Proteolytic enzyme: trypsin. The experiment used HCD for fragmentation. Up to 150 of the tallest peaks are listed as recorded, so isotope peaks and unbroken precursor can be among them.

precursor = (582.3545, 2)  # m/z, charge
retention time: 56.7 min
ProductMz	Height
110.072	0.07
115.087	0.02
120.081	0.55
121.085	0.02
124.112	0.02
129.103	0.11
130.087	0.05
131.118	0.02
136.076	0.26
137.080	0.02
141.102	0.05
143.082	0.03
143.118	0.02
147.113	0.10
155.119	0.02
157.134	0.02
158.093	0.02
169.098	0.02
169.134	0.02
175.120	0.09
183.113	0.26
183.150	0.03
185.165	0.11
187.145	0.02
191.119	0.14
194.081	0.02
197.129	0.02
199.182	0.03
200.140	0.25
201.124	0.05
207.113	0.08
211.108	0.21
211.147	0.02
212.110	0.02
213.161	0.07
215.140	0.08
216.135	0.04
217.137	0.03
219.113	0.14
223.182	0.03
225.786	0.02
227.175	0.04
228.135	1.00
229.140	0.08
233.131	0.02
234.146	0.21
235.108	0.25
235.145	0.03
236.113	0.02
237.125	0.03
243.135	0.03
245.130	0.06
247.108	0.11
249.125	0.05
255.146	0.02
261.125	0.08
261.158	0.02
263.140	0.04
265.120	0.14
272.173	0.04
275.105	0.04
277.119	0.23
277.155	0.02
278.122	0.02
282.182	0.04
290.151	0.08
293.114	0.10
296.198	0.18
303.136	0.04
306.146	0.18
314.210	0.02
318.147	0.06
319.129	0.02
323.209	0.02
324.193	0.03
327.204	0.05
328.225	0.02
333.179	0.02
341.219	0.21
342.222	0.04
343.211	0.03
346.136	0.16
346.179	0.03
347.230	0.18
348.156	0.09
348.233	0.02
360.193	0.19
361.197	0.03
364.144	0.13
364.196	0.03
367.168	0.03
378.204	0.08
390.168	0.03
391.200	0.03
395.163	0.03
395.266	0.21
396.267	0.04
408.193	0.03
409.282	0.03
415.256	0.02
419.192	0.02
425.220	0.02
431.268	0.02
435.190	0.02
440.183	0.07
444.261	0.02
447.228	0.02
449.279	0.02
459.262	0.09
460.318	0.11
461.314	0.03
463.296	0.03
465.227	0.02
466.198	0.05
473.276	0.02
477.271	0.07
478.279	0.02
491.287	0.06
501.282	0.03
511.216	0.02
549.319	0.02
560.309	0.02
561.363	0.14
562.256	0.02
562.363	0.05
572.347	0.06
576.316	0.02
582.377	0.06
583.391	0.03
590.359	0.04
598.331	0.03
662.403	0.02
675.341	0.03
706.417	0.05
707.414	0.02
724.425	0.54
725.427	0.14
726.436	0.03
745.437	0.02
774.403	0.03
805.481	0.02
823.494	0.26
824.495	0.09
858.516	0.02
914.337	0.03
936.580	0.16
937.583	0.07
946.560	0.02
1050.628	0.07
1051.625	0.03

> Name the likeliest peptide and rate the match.
1) LNLVYTLLSK (99%)

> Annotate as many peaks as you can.
y1+: 147.113
y2+: 234.146
y3+: 347.230
y4+: 460.318
y5+: 561.363
y6+: 724.425
y7+: 823.494
y8+: 936.580
y9+: 1050.628
b2+: 228.135
b3+: 341.219
y1-H2O+: 129.103
y1-NH3+: 130.087
y2-H2O+: 216.135
y6-H2O+: 706.417
y7-H2O+: 805.481
b2-NH3+: 211.108
b3-H2O+: 323.209
b3-NH3+: 324.193
a2+: 200.140
int(LLS-H2O): 296.198
int(LLS): 314.210
int(NLV): 327.204
int(TLL): 328.225
int(YTL-H2O): 360.193
int(YTL): 378.204
int(TLLS): 415.256
int(LVYT): 477.271
int(YTLL): 491.287
Y immonium: 136.076
Y immonium 13C: 137.080
b2-NH3+ 13C: 212.110
b2+ 13C: 229.140
b3+ 13C: 342.222
y3+ 13C: 348.233
int(YTL-H2O) 13C: 361.197
y5+ 13C: 562.363
y6-H2O+ 13C: 707.414
y6+ 13C: 725.427
y6+ 13C2: 726.436
y7+ 13C: 824.495
y8+ 13C: 937.583
y9+ 13C: 1051.625

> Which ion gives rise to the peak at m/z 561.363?
m/z 561.363 corresponds to y5+, i.e. the last 5 residues (TLLSK), charge 1+.